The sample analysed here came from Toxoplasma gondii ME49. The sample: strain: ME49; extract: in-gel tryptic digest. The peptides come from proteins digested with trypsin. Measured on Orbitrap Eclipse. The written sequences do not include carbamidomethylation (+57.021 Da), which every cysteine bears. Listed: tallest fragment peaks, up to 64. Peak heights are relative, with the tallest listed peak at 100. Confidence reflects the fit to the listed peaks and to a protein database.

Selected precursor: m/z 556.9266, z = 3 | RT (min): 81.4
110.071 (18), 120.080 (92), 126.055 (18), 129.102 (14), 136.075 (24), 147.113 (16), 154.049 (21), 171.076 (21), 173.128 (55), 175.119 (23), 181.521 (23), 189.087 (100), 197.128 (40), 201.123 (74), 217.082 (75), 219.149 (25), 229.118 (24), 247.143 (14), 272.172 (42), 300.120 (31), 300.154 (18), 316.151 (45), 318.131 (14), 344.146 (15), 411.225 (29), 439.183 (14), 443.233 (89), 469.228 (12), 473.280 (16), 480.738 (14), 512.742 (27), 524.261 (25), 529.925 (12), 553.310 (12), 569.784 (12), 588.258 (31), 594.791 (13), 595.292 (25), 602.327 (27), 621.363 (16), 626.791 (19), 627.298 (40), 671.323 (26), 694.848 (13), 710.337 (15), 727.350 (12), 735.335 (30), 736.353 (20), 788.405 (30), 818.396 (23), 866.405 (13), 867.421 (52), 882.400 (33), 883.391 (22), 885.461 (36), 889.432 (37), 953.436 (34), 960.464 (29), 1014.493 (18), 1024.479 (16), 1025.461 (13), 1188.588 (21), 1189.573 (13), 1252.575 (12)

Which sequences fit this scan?
1) SETVDLAAFFHEM[Oxidation]R (prob. 99%)

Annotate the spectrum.
- 189.087: a2
- 120.080: Imm-F
- 217.082: b2
- 316.151: int. TVD
- 627.298: b6-H2O
- 889.432: y7-CH4SO
- 953.436: y7
- 882.400: y6
- 588.258: y4
- 300.120: b3-H2O
- 735.335: y5
- 512.742: y8 2+
- 671.323: y5-CH4SO
- 524.261: y4-CH4SO
- 818.396: y6-CH4SO
- 175.119: y1
- 1188.588: y10-CH4SO
- 626.791: y10 2+
- 300.154: int. DLA
- 110.071: Imm-H
- 1024.479: y8
- 318.131: b3
- 480.738: y8-CH4SO 2+
- 594.791: y10-CH4SO 2+
- 1252.575: y10

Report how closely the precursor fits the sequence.
With a calculated m/z of 556.9277, the error comes to -2.0 ppm.

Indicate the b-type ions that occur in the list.
b2 and b3.

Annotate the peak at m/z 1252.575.
m/z 1252.575 represents y10, namely the last 10 residues (DLAAFFHEMR), charge 1+.